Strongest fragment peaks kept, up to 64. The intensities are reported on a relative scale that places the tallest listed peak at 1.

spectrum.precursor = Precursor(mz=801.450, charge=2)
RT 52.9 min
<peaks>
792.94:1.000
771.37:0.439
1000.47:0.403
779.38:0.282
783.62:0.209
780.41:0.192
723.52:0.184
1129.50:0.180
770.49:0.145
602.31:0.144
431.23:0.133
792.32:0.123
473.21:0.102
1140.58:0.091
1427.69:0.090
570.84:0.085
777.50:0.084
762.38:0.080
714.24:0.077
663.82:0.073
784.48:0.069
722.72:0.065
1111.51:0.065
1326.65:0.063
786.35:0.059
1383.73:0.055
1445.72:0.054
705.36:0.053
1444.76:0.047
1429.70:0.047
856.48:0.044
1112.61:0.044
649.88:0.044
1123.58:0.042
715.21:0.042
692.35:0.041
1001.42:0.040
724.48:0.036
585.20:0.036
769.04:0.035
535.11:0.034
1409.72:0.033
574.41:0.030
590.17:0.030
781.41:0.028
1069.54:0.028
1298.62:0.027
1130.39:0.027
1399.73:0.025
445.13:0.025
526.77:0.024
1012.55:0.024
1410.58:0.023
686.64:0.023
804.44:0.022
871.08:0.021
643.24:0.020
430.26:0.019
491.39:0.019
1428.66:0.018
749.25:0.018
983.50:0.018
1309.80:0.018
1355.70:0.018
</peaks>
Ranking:
  (tmt)-SREPVTLGAWTR (confidence 99%)
Modifications: a TMT 6/10/11-plex tag on the N-terminus
Chemical formula: C68[13C]4H117N20[15N]O20
Calculated monoisotopic mass: 1600.8888 Da
Share of listed intensity explained: 34%
Bond coverage: 8 of 11
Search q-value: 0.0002
From protein: Agrin (AGRN, O00468)
Position in protein: 1715-1726
Species: Homo sapiens
Neutral mass: 1600.885 Da
Order not shown by the fragments: S1-R2, P4-V5, T6-L7
Peaks accounted for: 473.21 [b_2]; 570.84 [b_9^2]; 574.41 [a_3]; 585.20 [b_3-17]; 590.17 [y_5]; 602.31 [b_3]; 770.49 [a_5]; 786.35 [y_7-18]; 792.32 [precursor-18^2]; 804.44 [y_7]; 1000.47 [y_9]; 1001.42 [y_9 isotope]; 1012.55 [b_7]; 1069.54 [b_8]; 1111.51 [y_10-18]; 1123.58 [b_9-17]; 1129.50 [y_10]; 1130.39 [y_10 isotope]; 1140.58 [b_9]; 1298.62 [a_10]; 1326.65 [b_10]; 1399.73 [a_11]; 1409.72 [b_11-18]; 1427.69 [b_11]; 1428.66 [b_11 isotope]

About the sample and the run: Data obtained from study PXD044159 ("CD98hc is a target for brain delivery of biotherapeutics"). In terms of species, the sample is from Homo sapiens. Peptides were produced with trypsin as the protease. For these measurements the instrument was Orbitrap Fusion and fragmentation was done by CID. Fragment tolerance: 0.5 m/z.